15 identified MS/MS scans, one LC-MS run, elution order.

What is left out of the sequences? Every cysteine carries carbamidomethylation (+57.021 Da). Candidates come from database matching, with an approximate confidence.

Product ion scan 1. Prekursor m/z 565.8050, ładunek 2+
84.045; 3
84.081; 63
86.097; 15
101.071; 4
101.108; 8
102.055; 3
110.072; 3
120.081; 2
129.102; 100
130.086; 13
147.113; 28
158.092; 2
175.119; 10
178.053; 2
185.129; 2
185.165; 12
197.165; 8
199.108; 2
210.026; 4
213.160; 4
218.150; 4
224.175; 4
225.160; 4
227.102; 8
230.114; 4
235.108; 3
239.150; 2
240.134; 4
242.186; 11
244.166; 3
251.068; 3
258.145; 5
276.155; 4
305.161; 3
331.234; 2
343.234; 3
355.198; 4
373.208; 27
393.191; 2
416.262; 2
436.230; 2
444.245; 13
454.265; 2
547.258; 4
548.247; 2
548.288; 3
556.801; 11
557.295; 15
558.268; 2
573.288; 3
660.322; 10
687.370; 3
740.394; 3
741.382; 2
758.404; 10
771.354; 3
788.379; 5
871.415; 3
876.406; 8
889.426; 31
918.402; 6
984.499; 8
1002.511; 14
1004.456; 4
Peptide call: KLTQSEAPEK
Est. probability: 99%
Labelled peaks:
* 129.102 = y1-H2O
* 84.081 = immonium K-NH3
* 889.426 = y8
* 147.113 = y1
* 373.208 = y3
* 557.295 = precursor-NH3++
* 86.097 = immonium L/I
* 1002.511 = y9
* 130.086 = y1-NH3
* 444.245 = y4
* 556.801 = precursor-H2O++
* 242.186 = b2
* 758.404 = b7
* 660.322 = y6
* 101.108 = a1
* 227.102 = internal-PE
* 984.499 = b9
* 258.145 = y2-H2O
* 788.379 = y7
* 224.175 = b2-H2O
* 276.155 = y2
* 101.071 = immonium Q
* 230.114 = internal-TQ
* 225.160 = b2-NH3
* 355.198 = y3-H2O
* 84.045 = immonium E-H2O
* 687.370 = b6
* 771.354 = y7-NH3
* 102.055 = immonium E
* 573.288 = y5
* 343.234 = b3
* 740.394 = b7-H2O
* 871.415 = y8-H2O
* 199.108 = internal-PE-CO
* 454.265 = b4-NH3
* 741.382 = b7-NH3

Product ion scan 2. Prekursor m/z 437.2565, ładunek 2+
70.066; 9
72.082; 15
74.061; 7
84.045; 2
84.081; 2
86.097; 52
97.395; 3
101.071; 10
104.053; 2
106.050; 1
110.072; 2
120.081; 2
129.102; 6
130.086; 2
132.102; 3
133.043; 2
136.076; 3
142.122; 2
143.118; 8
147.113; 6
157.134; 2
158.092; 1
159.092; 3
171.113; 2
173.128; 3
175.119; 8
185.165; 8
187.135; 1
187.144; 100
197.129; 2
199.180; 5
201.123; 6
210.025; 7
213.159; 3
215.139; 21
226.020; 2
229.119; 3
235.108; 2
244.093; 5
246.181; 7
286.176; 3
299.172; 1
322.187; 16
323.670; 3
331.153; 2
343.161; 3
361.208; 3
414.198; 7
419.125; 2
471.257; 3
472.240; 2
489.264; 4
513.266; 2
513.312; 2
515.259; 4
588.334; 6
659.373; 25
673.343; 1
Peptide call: TLAVQDVK
Est. probability: 99%
Labelled peaks:
* 187.144 = a2
* 86.097 = immonium L/I
* 659.373 = y6
* 215.139 = b2
* 72.082 = immonium V
* 101.071 = immonium Q
* 143.118 = internal-AV-CO
* 246.181 = y2
* 74.061 = a1
* 414.198 = internal-AVQD
* 147.113 = y1
* 129.102 = y1-H2O
* 588.334 = y5
* 244.093 = internal-QD
* 489.264 = y4
* 286.176 = b3
* 361.208 = y3
* 471.257 = y4-H2O
* 343.161 = internal-VQD
* 84.081 = immonium K-NH3
* 130.086 = y1-NH3
* 171.113 = internal-AV
* 197.129 = b2-H2O
* 472.240 = y4-NH3
* 84.045 = immonium Q-NH3
* 299.172 = internal-AVQ

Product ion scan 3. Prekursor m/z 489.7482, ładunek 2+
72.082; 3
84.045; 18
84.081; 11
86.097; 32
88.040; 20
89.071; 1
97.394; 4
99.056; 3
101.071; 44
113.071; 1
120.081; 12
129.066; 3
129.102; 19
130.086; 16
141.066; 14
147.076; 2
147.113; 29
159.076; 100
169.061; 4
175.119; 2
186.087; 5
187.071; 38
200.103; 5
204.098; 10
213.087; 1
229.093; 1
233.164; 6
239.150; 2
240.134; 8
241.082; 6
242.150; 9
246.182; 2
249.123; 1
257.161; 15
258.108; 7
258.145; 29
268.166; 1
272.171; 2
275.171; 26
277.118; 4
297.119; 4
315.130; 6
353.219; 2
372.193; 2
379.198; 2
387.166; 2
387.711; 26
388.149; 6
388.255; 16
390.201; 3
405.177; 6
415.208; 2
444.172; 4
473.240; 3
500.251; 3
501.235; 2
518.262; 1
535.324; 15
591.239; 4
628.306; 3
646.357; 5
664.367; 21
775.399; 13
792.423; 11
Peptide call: DAQEFIQK
Est. probability: 99%
Labelled peaks:
* 159.076 = a2
* 101.071 = immonium Q
* 187.071 = b2
* 86.097 = immonium L/I
* 258.145 = y2-NH3
* 147.113 = y1
* 275.171 = y2
* 387.711 = y6-H2O++
* 664.367 = y5
* 88.040 = a1
* 129.102 = y1-H2O
* 84.045 = immonium E-H2O
* 388.255 = y3
* 130.086 = y1-NH3
* 535.324 = y4
* 257.161 = y2-H2O
* 775.399 = y6-NH3
* 120.081 = immonium F
* 792.423 = y6
* 84.081 = immonium K-NH3
* 242.150 = internal-IQ
* 258.108 = internal-QE
* 315.130 = b3
* 405.177 = internal-QEF
* 200.103 = internal-AQ
* 646.357 = y5-H2O
* 277.118 = internal-EF
* 444.172 = b4
* 169.061 = b2-H2O
* 297.119 = b3-H2O
* 591.239 = b5
* 390.201 = internal-EFI
* 372.193 = internal-EFI-H2O
* 387.166 = internal-QEF-H2O
* 268.166 = y4++
* 249.123 = internal-EF-CO
* 518.262 = internal-QEFI

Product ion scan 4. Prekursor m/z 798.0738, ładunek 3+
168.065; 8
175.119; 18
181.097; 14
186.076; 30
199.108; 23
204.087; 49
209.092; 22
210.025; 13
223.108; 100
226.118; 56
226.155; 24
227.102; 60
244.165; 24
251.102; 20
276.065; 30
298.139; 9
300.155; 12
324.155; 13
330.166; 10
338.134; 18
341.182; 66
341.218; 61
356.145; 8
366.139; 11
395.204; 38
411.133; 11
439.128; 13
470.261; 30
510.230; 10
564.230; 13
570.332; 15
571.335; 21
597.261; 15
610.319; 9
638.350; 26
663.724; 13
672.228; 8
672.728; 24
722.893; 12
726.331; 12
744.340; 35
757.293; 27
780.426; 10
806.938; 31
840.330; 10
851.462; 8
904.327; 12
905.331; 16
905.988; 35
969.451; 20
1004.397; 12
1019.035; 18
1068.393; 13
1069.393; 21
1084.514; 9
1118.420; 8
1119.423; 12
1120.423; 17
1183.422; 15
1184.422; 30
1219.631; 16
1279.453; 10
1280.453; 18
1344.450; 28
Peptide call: EPEPEPTPAPKPEAAAAAPAEPPK
Est. probability: 99%
Labelled peaks:
* 341.218 = y3
* 227.102 = b2
* 905.988 = y19++
* 806.938 = y17++
* 470.261 = y4
* 638.350 = y6
* 244.165 = y2
* 226.155 = y2-H2O
* 199.108 = a2
* 209.092 = b2-H2O
* 1019.035 = y21++
* 338.134 = b3-H2O
* 1219.631 = y13
* 564.230 = b5-H2O
* 324.155 = internal-PEP
* 722.893 = y15++
* 780.426 = y8
* 610.319 = y13++
* 298.139 = internal-PEA
* 851.462 = y9
* 356.145 = b3

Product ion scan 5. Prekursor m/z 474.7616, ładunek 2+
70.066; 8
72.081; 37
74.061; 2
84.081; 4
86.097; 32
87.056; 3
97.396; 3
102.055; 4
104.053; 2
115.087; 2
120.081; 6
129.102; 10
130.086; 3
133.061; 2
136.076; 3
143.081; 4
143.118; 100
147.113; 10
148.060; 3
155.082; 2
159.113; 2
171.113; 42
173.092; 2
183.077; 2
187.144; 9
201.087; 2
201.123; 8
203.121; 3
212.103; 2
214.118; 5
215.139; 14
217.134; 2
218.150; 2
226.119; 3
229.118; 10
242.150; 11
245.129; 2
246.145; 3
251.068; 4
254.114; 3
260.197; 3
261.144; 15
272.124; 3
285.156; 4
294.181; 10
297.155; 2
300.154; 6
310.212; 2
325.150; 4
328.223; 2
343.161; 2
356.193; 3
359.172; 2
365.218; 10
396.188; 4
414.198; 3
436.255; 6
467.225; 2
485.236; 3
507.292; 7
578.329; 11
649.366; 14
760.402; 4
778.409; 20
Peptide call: AVEAAAAAFK
Est. probability: 99%
Labelled peaks:
* 143.118 = a2
* 171.113 = b2
* 72.081 = immonium V
* 778.409 = y8
* 649.366 = y7
* 578.329 = y6
* 147.113 = y1
* 294.181 = y2
* 129.102 = y1-H2O
* 229.118 = internal-VE
* 365.218 = y3
* 201.123 = internal-VE-CO
* 507.292 = y5
* 436.255 = y4
* 120.081 = immonium F
* 300.154 = b3
* 214.118 = internal-AAA
* 84.081 = immonium K-NH3
* 102.055 = immonium E
* 760.402 = y8-H2O
* 143.081 = internal-AA
* 285.156 = internal-AAAA
* 254.114 = internal-EAA-H2O
* 272.124 = internal-EAA
* 130.086 = y1-NH3
* 115.087 = internal-AA-CO
* 183.077 = internal-EA-H2O
* 343.161 = internal-EAAA
* 173.092 = internal-EA-CO
* 201.087 = internal-EA

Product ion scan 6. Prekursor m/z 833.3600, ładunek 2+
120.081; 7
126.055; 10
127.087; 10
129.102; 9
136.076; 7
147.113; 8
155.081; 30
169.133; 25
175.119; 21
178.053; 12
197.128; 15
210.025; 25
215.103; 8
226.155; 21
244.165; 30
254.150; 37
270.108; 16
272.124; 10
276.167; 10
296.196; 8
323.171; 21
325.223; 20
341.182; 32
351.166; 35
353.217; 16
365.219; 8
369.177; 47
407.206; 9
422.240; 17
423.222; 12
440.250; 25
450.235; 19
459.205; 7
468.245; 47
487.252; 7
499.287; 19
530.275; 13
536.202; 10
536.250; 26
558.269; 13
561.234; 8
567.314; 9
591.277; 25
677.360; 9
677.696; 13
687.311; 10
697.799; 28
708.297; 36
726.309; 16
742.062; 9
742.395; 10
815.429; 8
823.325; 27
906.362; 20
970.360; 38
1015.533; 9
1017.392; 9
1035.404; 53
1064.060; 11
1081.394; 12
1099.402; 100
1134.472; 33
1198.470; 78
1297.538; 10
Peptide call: VDGPVVEM(ox)DGDEMTR
Est. probability: 99%
Labelled peaks:
* 1099.402 = y9
* 1198.470 = y10
* 1035.404 = y9-CH4SO
* 369.177 = b4
* 468.245 = b5
* 970.360 = y8
* 254.150 = internal-GPV
* 708.297 = y6
* 351.166 = b4-H2O
* 1134.472 = y10-CH4SO
* 341.182 = a4
* 155.081 = internal-GP
* 697.799 = y12++
* 823.325 = y7
* 536.250 = y4
* 440.250 = a5
* 169.133 = internal-PV-CO
* 175.119 = y1
* 906.362 = y8-CH4SO
* 450.235 = b5-H2O
* 726.309 = y13++
* 353.217 = internal-GPVV
* 270.108 = internal-DGP
* 197.128 = internal-PV
* 1081.394 = y9-H2O
* 127.087 = internal-GP-CO
* 272.124 = b3
* 1297.538 = y11
* 276.167 = y2
* 567.314 = b6
* 407.206 = y3
* 215.103 = b2
* 296.196 = internal-PVV

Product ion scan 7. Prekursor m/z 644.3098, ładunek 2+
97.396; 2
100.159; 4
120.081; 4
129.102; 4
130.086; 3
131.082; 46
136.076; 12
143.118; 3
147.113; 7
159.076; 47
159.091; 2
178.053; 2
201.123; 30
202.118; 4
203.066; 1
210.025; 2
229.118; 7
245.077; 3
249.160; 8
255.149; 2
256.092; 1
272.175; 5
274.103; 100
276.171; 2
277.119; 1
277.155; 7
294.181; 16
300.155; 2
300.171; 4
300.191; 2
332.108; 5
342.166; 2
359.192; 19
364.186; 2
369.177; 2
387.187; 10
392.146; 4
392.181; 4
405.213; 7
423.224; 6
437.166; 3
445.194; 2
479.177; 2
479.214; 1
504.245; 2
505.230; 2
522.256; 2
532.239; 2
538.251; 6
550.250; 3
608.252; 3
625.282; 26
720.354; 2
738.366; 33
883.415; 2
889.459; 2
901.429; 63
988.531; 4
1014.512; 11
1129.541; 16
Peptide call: SADIYLSDEFK
Est. probability: 99%
Labelled peaks:
* 274.103 = b3
* 901.429 = y7
* 159.076 = b2
* 131.082 = a2
* 738.366 = y6
* 201.123 = internal-LS
* 625.282 = y5
* 359.192 = a4
* 1129.541 = y9
* 294.181 = y2
* 136.076 = immonium Y
* 1014.512 = y8
* 387.187 = b4
* 405.213 = y3-H2O
* 277.155 = y2-NH3
* 147.113 = y1
* 229.118 = internal-DI
* 423.224 = y3
* 538.251 = y4
* 332.108 = internal-SDE
* 120.081 = immonium F
* 129.102 = y1-H2O
* 392.181 = internal-DIY
* 392.146 = internal-DEF
* 130.086 = y1-NH3
* 550.250 = b5
* 608.252 = y5-NH3
* 245.077 = internal-DE
* 445.194 = internal-LSDE
* 369.177 = b4-H2O
* 532.239 = b5-H2O
* 522.256 = a5
* 479.177 = internal-SDEF
* 883.415 = y7-H2O
* 300.155 = internal-ADI
* 364.186 = internal-YLS
* 720.354 = y6-H2O
* 276.171 = y2-H2O
* 256.092 = b3-H2O
* 277.119 = internal-EF
* 203.066 = internal-SD
* 479.214 = internal-YLSD

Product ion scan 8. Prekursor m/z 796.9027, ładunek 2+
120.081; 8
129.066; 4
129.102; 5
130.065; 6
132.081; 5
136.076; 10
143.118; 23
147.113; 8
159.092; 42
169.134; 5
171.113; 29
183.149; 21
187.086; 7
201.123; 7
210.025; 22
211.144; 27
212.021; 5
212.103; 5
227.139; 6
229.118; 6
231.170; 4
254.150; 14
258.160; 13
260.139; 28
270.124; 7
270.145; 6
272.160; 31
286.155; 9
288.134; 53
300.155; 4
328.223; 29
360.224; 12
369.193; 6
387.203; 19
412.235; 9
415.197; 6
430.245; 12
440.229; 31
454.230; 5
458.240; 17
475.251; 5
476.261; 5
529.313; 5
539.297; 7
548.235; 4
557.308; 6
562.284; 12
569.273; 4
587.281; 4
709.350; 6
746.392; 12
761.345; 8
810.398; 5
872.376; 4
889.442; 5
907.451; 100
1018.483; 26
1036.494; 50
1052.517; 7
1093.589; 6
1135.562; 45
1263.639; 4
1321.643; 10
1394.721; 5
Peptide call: AVTWVEPTFSDNVK
Est. probability: 99%
Labelled peaks:
* 907.451 = y8
* 288.134 = internal-TW
* 1036.494 = y9
* 1135.562 = y10
* 159.092 = immonium W
* 272.160 = b3
* 440.229 = b4-H2O
* 171.113 = b2
* 260.139 = internal-TW-CO
* 1018.483 = y9-H2O
* 143.118 = a2
* 387.203 = internal-VTW
* 458.240 = b4
* 254.150 = b3-H2O
* 258.160 = internal-WV-CO
* 360.224 = y3
* 562.284 = y5
* 430.245 = a4
* 1321.643 = y11
* 286.155 = internal-WV
* 120.081 = immonium F
* 147.113 = y1
* 539.297 = b5-H2O
* 270.124 = internal-TW-H2O
* 201.123 = internal-VT
* 709.350 = y6
* 415.197 = internal-WVE
* 369.193 = internal-VTW-H2O
* 557.308 = b5
* 229.118 = internal-VE
* 529.313 = a5
* 810.398 = y7
* 475.251 = y4
* 889.442 = y8-H2O
* 129.102 = y1-H2O
* 454.230 = y8++
* 548.235 = internal-PTFSD

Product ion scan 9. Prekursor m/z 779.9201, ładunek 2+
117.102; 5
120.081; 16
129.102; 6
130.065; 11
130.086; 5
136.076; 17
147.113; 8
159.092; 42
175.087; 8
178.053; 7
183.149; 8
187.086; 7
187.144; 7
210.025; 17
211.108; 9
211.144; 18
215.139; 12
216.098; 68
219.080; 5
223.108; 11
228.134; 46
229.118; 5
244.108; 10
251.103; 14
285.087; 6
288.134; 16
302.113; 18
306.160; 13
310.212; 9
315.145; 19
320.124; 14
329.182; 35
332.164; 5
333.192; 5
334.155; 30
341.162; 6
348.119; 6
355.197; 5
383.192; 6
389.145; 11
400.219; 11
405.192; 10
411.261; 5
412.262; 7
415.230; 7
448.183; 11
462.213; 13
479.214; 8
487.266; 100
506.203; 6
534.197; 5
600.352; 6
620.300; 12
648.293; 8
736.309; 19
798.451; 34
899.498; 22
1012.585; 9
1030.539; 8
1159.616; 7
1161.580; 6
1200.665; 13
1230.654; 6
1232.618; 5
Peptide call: TNLAM(ox)ITPTIPGWK
Est. probability: 99%
Labelled peaks:
* 487.266 = y4
* 216.098 = b2
* 228.134 = internal-NL
* 159.092 = immonium W
* 329.182 = b3
* 798.451 = y7
* 899.498 = y8
* 211.144 = internal-IP
* 215.139 = internal-IT
* 400.219 = b4
* 244.108 = internal-GW
* 1012.585 = y9
* 147.113 = y1
* 183.149 = internal-IP-CO
* 187.144 = internal-IT-CO
* 1159.616 = y10
* 341.162 = internal-PGW
* 383.192 = b4-NH3
* 1230.654 = y11
* 129.102 = y1-H2O
* 600.352 = y5
* 219.080 = internal-AM(ox)
* 332.164 = internal-LAM(ox)
* 130.086 = y1-NH3
* 333.192 = y2

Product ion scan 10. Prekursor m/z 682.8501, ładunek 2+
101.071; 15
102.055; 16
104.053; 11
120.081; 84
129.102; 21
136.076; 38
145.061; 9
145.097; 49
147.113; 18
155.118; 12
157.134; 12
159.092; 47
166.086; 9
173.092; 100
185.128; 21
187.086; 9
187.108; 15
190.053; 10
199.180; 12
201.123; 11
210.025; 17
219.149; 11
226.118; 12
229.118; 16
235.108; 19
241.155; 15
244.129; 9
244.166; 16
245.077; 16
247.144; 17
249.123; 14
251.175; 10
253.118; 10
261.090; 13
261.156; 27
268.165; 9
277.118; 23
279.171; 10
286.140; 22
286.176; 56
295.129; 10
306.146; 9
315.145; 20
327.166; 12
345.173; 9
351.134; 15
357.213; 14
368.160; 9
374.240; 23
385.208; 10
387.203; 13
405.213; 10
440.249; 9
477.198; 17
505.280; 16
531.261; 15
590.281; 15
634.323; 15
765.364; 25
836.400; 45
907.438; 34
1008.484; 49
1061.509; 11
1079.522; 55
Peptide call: TAIATAAMEMLGGK
Est. probability: 99%
Labelled peaks:
* 173.092 = b2
* 286.176 = b3
* 1079.522 = y11
* 1008.484 = y10
* 145.097 = a2
* 836.400 = y8
* 907.438 = y9
* 261.156 = y3
* 765.364 = y7
* 374.240 = y4
* 185.128 = internal-AI
* 129.102 = y1-H2O
* 147.113 = y1
* 505.280 = y5
* 102.055 = immonium E
* 187.108 = y2-NH3
* 531.261 = y11-H2O++
* 634.323 = y6
* 357.213 = b4
* 261.090 = internal-ME
* 157.134 = internal-AI-CO
* 1061.509 = y11-H2O
* 104.053 = immonium M
* 440.249 = b5-H2O
* 244.129 = y3-NH3
* 268.165 = b3-H2O

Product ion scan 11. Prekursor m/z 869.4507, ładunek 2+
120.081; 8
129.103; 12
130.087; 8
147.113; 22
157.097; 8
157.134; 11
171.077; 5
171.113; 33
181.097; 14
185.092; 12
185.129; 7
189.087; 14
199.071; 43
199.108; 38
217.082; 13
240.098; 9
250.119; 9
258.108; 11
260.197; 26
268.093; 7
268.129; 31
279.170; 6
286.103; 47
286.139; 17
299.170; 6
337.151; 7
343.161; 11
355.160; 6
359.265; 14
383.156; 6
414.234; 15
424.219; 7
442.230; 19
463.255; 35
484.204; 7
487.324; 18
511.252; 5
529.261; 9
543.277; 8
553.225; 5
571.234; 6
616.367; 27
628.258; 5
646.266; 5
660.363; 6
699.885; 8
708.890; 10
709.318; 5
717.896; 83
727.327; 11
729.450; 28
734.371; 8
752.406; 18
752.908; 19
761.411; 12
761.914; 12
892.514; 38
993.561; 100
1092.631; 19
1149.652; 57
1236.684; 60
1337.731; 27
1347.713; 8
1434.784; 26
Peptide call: DTSPTSGVTYIEQVLK
Est. probability: 99%
Labelled peaks:
* 993.561 = y8
* 717.896 = y13++
* 1236.684 = y11
* 1149.652 = y10
* 286.103 = b3-H2O
* 199.071 = b2-H2O
* 892.514 = y7
* 199.108 = internal-PT
* 171.113 = internal-PT-CO
* 268.129 = internal-TSP-H2O
* 729.450 = y6
* 616.367 = y5
* 1337.731 = y12
* 1434.784 = y13
* 260.197 = y2
* 147.113 = y1
* 1092.631 = y9
* 442.230 = internal-PTSGV
* 752.908 = y14-H2O++ isotope
* 487.324 = y4
* 752.406 = y14-H2O++
* 286.139 = internal-TSP
* 181.097 = internal-PT-H2O
* 359.265 = y3
* 189.087 = a2
* 217.082 = b2
* 129.103 = y1-H2O
* 761.914 = y14++ isotope
* 761.411 = y14++
* 185.092 = internal-SP
* 343.161 = internal-PTSG
* 258.108 = internal-EQ
* 727.327 = b8-H2O
* 708.890 = y13-H2O++
* 240.098 = internal-EQ-H2O
* 130.087 = y1-NH3
* 157.097 = internal-GV
* 543.277 = internal-PTSGVT
* 484.204 = b5-H2O
* 660.363 = y12-H2O++
* 383.156 = b4-H2O
* 571.234 = b6-H2O
* 646.266 = b7
* 628.258 = b7-H2O

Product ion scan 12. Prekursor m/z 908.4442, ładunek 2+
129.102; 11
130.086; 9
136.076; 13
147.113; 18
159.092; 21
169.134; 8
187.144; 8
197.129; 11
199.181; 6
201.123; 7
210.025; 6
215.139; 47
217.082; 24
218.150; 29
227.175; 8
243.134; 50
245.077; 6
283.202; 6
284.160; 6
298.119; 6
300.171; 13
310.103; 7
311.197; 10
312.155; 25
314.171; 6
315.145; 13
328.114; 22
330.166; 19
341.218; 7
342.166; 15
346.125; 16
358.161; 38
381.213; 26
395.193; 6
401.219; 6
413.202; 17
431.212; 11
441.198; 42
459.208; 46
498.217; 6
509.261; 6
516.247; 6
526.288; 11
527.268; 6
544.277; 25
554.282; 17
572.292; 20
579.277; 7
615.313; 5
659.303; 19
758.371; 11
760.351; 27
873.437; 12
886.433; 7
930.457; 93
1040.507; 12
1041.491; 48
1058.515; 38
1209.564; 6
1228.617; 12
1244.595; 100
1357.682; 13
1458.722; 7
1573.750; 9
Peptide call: LEDTLWQGLTDYYAK
Est. probability: 99%
Labelled peaks:
* 1244.595 = y10
* 930.457 = y8
* 243.134 = b2
* 1041.491 = y9-NH3
* 215.139 = a2
* 459.208 = b4
* 441.198 = b4-H2O
* 358.161 = b3
* 1058.515 = y9
* 218.150 = y2
* 760.351 = y6
* 381.213 = y3
* 544.277 = y4
* 217.082 = internal-DT
* 328.114 = internal-EDT-H2O
* 159.092 = immonium W
* 572.292 = b5
* 330.166 = a3
* 659.303 = y5
* 147.113 = y1
* 554.282 = b5-H2O
* 346.125 = internal-EDT
* 300.171 = internal-LW
* 315.145 = internal-WQ
* 136.076 = immonium Y
* 1357.682 = y11
* 873.437 = y7
* 1040.507 = y9-H2O
* 758.371 = b6
* 431.212 = a4
* 129.102 = y1-H2O
* 130.086 = y1-NH3
* 1573.750 = y13
* 1458.722 = y12
* 201.123 = y2-NH3
* 886.433 = b7
* 401.219 = internal-TLW
* 516.247 = internal-DTLW
* 245.077 = internal-ED

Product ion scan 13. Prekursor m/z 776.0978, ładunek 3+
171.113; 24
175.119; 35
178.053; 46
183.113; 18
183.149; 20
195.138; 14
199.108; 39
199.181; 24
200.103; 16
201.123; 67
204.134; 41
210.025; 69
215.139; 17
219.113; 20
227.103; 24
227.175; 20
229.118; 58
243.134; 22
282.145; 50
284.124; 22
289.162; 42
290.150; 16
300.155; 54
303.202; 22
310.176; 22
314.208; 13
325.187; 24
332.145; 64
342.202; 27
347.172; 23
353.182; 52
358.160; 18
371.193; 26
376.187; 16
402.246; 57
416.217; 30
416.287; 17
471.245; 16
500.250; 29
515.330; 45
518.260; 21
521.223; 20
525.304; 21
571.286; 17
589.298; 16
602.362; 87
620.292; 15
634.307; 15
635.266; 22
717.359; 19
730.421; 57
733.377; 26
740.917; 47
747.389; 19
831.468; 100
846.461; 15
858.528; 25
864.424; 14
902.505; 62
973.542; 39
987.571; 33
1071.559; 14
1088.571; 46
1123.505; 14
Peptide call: IIDLEYVPEGPIEETVLLVGK
Est. probability: 90%
Labelled peaks:
* 740.917 = y14++
* 204.134 = y2
* 987.571 = y9
* 342.202 = b3
* 858.528 = y8
* 199.181 = a2
* 303.202 = y3
* 227.175 = b2
* 747.389 = b6
* 416.287 = y4
* 846.461 = b7
* 314.208 = a3
Another precursor seems to contribute: EVAAFAQFGSDLDAATQSLLNR, charge 3, m/z 775.39; its peaks: y1 175.119, b2 229.118, y2 289.162, b3 300.155, b4 371.193, y3 402.246, y4 515.330, b5 518.260, b6 589.298, y5 602.362, b7 717.359, y6 730.421, y7 831.468, b8 864.424, y8 902.505, y9 973.542, y10 1088.571, b11 1123.505

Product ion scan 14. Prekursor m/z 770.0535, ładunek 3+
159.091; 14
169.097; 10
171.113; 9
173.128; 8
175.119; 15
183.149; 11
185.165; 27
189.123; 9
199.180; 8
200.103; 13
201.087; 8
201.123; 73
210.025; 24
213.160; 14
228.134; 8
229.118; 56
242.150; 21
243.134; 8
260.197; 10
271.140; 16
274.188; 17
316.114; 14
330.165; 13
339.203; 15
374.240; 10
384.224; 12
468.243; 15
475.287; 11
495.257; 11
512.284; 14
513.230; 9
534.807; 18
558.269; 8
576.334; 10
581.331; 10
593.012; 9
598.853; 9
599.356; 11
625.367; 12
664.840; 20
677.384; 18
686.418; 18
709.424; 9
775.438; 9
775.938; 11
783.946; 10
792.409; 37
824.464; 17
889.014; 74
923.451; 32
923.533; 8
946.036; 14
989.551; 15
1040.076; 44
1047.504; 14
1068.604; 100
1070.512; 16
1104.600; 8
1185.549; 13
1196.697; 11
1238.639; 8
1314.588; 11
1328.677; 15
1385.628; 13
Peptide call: LQNGVIAQVAEDFMDTTTNLK
Est. probability: 99%
Labelled peaks:
* 792.409 = y7
* 923.451 = y8
* 242.150 = b2
* 677.384 = y6
* 824.464 = b8
* 1070.512 = y9
* 271.140 = internal-NGV
* 512.284 = b5
* 316.114 = internal-AED
* 1185.549 = y10
* 1385.628 = y12
* 625.367 = b6
* 384.224 = internal-NGVI
* 475.287 = y4
* 1314.588 = y11
* 495.257 = b5-NH3
* 260.197 = y2
* 374.240 = y3
* 576.334 = y5
* 923.533 = b9
* 1238.639 = b12

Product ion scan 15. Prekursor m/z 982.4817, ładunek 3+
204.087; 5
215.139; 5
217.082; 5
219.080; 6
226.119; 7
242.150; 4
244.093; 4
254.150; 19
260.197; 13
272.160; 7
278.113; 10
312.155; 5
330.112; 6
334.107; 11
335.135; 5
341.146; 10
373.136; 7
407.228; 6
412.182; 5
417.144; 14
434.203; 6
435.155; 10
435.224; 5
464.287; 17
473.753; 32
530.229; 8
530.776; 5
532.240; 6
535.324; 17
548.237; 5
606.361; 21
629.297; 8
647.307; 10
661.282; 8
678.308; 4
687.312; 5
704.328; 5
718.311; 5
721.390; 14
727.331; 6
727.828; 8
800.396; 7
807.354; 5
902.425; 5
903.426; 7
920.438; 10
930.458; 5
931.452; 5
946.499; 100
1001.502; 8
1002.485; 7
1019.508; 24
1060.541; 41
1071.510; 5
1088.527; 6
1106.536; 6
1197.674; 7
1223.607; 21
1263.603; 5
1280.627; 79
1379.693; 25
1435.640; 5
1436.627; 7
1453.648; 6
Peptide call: ASLYNEELVSMDTLVGYNPQDAAGFIK
Est. probability: 99%
Labelled peaks:
* 946.499 = y9
* 1280.627 = y12
* 1060.541 = y10
* 473.753 = y9++
* 1379.693 = y13
* 1019.508 = b9
* 606.361 = y6
* 1223.607 = y11
* 254.150 = b3-H2O
* 535.324 = y5
* 464.287 = y4
* 721.390 = y7
* 260.197 = y2
* 334.107 = internal-SMD
* 435.155 = internal-SMDT
* 341.146 = internal-PQD
* 920.438 = b8
* 278.113 = internal-YN
* 661.282 = b6-NH3
* 1001.502 = b9-H2O
* 1436.627 = b13-NH3
* 272.160 = b3
* 1002.485 = b9-NH3
* 373.136 = internal-NEE
* 226.119 = internal-PQ
* 1106.536 = b10
* 532.240 = b5-NH3
* 434.203 = internal-VGYN
* 219.080 = internal-SM
* 1088.527 = b10-H2O
* 1453.648 = b13
* 407.228 = a4
* 902.425 = b8-H2O
* 335.135 = internal-GYN
* 1263.603 = y12-NH3
* 435.224 = b4
* 217.082 = internal-DT
* 530.776 = y10++
* 215.139 = internal-TL
* 1435.640 = b13-H2O
* 412.182 = internal-PQDA
* 807.354 = b7
* 678.308 = b6
* 244.093 = internal-NE

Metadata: This one is from Porites lobata. Reciprocal transplant experiment with lobe coral colonies from a polluted nearshore site and a less polluted offshore site, testing whether the populations are locally adapted. Fragments of three colonies per population were back- or cross-transplanted for 30 days (4 origin-by-site treatments) and the coral host proteome was compared. Coral host S9 fraction in 6 M urea, centrifuged to remove zooxanthellae; reduced, alkylated, trypsin-digested; nanoLC C18 (5-35% acetonitrile, 90 min) on Q Exactive, top-20 DDA, triplicate injections, QC every 5th injection. Proteins were digested with trypsin. The spectra come from Q Exactive, and fragmentation was by HCD.